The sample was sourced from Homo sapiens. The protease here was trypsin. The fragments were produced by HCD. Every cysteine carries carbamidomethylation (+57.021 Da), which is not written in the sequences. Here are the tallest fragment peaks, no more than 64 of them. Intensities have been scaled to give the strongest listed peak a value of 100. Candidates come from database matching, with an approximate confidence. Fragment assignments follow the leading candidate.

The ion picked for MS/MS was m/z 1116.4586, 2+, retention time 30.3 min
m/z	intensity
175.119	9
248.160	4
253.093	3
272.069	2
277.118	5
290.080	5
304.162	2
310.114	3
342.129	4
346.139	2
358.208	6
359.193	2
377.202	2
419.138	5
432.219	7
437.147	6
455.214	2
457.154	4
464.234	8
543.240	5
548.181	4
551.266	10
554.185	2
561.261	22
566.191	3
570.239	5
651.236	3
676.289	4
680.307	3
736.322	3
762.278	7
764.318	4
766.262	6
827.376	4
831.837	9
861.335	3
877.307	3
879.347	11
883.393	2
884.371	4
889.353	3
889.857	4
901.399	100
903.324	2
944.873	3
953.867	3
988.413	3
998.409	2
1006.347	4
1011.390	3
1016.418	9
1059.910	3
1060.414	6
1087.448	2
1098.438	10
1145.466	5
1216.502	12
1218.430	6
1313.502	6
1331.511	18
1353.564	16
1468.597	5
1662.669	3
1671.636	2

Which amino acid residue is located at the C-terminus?
Arginine, symbol R.

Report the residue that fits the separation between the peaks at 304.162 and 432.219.
Peak-to-peak difference 128.057; matches glutamine (Q), residue mass 128.059.

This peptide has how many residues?
Length: 19 residues.

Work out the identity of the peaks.
y1 +R 175.119, y2 +E 304.162, y3 +Q 432.219, y4 +E 561.261, y5 +D 676.289, y7 +PQ 901.399, y9 +ED 1145.466, y11 +HA 1353.564, y12 +D 1468.597, y14 +GH 1662.669, y14 2+ 831.837, y15 2+ +N(+0.98) 889.353, y16 2+ +E 953.867, y17 2+ +D 1011.390, y18 2+ +P 1059.910, b4 455.214, b5 +N(+0.98) 570.239, b7 +GH 764.318, b8 +D 879.347, b10 +HA 1087.448, b12 +ED 1331.511, b15 +PQD 1671.636, y7-H2O 883.393, y7-NH3 884.371, y16-H2O 2+ 944.873, b8-H2O 861.335, b12-H2O 1313.502, a7 736.322, internal-HD 253.093, internal-N(+0.98)GH 310.114, internal-PDE 342.129, internal-PDEN(+0.98) 457.154, internal-PDEN(+0.98)GH 651.236, y15 2+ isotope 889.857, y18 2+ isotope 1060.414

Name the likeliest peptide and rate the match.
* IPDEN(+0.98)GHDHAEDPQDEQER - secure

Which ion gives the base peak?
The peak at m/z 901.399 comes from y7, that is, the last 7 residues (PQDEQER), charge 1+.